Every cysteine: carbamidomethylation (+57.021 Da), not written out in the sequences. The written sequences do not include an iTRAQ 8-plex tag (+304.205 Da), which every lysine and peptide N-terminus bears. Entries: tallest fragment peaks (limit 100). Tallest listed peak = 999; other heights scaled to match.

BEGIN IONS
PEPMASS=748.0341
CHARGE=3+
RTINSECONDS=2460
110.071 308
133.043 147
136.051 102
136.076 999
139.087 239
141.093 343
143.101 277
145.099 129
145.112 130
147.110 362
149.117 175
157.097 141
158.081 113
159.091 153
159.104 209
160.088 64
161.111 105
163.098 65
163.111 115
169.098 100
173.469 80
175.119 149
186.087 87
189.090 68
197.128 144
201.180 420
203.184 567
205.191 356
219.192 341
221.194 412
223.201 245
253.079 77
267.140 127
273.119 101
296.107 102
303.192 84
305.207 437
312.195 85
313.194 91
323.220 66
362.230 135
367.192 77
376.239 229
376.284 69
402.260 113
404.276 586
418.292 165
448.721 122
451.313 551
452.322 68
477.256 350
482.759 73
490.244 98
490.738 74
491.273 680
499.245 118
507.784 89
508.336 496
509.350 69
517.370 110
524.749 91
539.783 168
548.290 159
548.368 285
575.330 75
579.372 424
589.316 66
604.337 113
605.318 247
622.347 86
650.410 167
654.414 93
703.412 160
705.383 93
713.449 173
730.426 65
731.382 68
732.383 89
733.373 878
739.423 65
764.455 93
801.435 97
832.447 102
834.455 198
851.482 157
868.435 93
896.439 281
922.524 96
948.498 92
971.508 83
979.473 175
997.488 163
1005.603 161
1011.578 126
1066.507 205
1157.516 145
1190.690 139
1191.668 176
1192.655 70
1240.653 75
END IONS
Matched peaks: 451.313 y1+; 508.336 y2+; 579.372 y3+; 650.410 y4+; 764.455 y5+; 851.482 y6+; 922.524 y7+; 362.230 b1+; 477.256 b2+; 548.290 b3+; 605.318 b4+; 733.373 b5+; 896.439 b6+; 997.488 b7+; 1157.516 b8+; 834.455 y6-NH3+; 979.473 b7-H2O+; 705.383 a5+; 868.435 a6+; 273.119 int(ASN); 133.043 imm(C(cam)); 136.076 imm(Y)
Leading candidate: GDAGQYTCYASNAAGK
Confidence in the match: 99%
Modifications: only the fixed ones | Formula: C81[13C]14H148N26[15N]2O32S | Theoretical neutral mass: 2241.0946 Da | Matched intensity: 33% | Cleavages seen: 15 of 15 | Neutral mass: 2241.080 Da

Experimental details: Sampled organism(s): Sus scrofa domesticus. Sample conditions: run type: fraction series; strain: Duroc x Landrace x Large White crossbred; material: longissimus dorsi skeletal muscle; multiplexed diets: control (1.31% lysine), lysine deficiency (0.83% lysine), lysine rescue, pooled reference; fraction: 12. Digestion of the proteins employed trypsin. MS2 spectra: HCD, acquired on Orbitrap Fusion.